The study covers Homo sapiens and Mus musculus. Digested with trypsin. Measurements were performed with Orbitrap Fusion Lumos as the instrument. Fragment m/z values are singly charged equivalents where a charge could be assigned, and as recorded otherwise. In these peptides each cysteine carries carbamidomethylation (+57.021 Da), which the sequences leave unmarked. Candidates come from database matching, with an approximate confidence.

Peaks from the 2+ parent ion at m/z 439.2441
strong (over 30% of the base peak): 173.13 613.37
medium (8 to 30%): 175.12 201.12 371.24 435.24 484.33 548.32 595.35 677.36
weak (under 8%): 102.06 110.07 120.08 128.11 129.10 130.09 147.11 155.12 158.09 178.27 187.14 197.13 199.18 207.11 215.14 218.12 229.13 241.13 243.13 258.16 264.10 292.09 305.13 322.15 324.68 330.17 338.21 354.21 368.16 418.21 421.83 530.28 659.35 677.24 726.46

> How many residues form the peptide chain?
Peptide length = 7 residues.

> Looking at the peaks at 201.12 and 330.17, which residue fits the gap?
Gap of 129.05 observed, consistent with residue mass 129.04 for glutamate (E).

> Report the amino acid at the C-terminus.
That is arginine (R).

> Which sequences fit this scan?
* SLELLM(ox)R [99%]

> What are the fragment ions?
Imm-E 102.06, y1-NH3 158.09, a2 173.13, y1 175.12, b2 201.12, int(LE-CO) 215.14, int(LE) 243.13, y2-CH4SO 258.16, y2-NH3 305.13, y2 322.15, b3 330.17, y3-CH4SO 371.24, y3-NH3 418.21, y3 435.24, y4-CH4SO 484.33, y4 548.32, y5-CH4SO 613.37, y5-H2O 659.35, y5 677.36